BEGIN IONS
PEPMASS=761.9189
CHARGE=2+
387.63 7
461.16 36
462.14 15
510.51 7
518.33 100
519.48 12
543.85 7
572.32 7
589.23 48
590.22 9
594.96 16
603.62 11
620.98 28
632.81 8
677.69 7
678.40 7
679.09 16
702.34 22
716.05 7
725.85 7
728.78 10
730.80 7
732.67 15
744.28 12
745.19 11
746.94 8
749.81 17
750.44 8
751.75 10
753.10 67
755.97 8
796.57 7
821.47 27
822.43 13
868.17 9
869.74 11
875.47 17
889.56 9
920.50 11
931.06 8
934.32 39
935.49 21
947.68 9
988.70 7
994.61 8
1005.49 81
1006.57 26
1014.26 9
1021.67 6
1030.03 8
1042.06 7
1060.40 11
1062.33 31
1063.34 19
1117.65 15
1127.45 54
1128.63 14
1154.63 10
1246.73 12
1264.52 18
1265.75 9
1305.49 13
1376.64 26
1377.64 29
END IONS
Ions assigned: nothing assigned
Best candidate: no peptide assigned

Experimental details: Organism: Homo sapiens. Instrument = LTQ FT. The fragment scans are low resolution (about ±0.5 m/z).